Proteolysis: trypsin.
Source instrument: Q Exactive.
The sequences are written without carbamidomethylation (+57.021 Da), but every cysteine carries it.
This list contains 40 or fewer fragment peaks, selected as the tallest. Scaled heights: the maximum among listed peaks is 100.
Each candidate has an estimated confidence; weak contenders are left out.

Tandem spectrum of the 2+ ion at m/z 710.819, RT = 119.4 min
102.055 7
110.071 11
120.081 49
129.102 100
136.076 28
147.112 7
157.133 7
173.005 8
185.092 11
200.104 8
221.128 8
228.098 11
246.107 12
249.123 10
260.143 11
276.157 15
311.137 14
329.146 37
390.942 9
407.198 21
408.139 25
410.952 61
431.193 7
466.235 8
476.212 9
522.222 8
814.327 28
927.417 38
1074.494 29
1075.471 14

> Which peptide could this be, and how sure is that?
SGTTFLYEDMKE, probability 99%

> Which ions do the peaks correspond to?
276.157,y_2
407.198,y_3
522.222,y_4
814.327,y_6
927.417,y_7
1074.494,y_8
246.107,b_3
228.098,b_3-H2O
329.146,b_4-H2O
476.212,b_5-H2O
221.128,internal TF-CO
249.123,internal TF
260.143,internal MK
408.139,internal YED
102.055,immonium E
120.081,immonium F
136.076,immonium Y